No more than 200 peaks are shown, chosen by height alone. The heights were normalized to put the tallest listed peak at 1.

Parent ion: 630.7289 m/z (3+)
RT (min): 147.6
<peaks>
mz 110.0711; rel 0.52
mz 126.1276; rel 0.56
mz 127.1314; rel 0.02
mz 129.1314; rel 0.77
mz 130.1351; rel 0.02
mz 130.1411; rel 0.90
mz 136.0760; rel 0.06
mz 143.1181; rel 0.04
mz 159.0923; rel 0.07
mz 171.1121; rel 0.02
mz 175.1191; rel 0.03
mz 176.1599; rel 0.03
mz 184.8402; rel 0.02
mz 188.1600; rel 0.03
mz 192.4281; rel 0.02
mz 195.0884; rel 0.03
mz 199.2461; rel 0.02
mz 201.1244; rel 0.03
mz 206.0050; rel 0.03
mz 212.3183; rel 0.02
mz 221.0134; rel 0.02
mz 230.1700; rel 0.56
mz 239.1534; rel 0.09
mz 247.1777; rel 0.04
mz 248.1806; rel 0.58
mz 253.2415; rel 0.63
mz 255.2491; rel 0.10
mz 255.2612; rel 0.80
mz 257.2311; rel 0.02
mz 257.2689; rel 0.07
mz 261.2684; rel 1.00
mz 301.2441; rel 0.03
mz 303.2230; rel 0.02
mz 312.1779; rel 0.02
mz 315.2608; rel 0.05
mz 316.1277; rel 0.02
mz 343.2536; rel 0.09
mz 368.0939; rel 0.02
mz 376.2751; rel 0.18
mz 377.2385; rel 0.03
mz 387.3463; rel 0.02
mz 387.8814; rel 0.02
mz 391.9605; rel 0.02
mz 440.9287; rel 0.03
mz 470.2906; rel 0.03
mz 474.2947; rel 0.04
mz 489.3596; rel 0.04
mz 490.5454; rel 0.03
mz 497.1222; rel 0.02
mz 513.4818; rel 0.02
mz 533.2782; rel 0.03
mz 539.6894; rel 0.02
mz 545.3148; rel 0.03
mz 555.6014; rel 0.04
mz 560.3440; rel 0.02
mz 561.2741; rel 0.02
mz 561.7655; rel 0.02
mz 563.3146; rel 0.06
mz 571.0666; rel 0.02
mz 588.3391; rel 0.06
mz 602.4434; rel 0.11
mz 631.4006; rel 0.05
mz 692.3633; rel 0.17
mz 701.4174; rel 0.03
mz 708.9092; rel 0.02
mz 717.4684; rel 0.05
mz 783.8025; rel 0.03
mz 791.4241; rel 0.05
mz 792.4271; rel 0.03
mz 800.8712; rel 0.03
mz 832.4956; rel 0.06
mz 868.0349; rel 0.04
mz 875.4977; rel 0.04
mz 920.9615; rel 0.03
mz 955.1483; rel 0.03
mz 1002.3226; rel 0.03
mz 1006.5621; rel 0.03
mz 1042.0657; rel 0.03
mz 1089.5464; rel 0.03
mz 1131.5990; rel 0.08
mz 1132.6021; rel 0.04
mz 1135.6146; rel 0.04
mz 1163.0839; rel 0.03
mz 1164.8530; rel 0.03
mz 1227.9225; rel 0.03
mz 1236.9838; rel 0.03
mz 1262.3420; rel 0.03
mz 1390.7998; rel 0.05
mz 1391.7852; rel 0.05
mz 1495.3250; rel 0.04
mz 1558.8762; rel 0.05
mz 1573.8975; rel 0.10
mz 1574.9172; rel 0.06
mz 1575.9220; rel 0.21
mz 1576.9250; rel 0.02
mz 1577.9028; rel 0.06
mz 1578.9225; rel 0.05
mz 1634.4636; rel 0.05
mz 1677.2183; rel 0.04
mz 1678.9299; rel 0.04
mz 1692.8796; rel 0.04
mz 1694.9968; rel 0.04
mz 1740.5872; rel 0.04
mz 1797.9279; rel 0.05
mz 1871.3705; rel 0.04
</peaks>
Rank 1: (+229.16)-IMNIK(+229.16)DDLIK(+229.16)
Confidence: fairly high, 90%
Chemical formula: C77[13C]12H155N16[15N]3O22S
Theoretical neutral mass: 1889.1628 Da
Bond coverage: 9 of 9
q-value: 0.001
Protein: Smoothelin (MGAL_10B010372, A0A8B6CU42)
Protein positions: 1415-1424
Protein's organism: Mytilus galloprovincialis
Order taken from the database: none
Assigned peaks: tag reporter at 126.1276; tag reporter at 127.1314; tag reporter at 129.1314; tag reporter at 130.1351; tag reporter at 130.1411; intact tag at 230.1700; a(1) at 315.2608; b(1) at 343.2536; y(1) at 376.2751; b(2) at 474.2947; y(2) at 489.3596; a(3) at 560.3440; b(3) at 588.3391; y(3) at 602.4434; b(4) at 701.4174; y(4) at 717.4684; y(5) at 832.4956

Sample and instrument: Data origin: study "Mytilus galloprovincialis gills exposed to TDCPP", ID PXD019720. Sample source (organism): Mytilus galloprovincialis. Conditions of this sample: run type: fraction series; material: gills; mixed conditions: control, solvent control (acetone) and TDCPP 10 µg/L at 7 and 28 days; extract: high pH reversed-phase peptide fraction; fraction: fraction 7. The digesting enzyme was trypsin. MS instrument: LTQ Orbitrap Elite.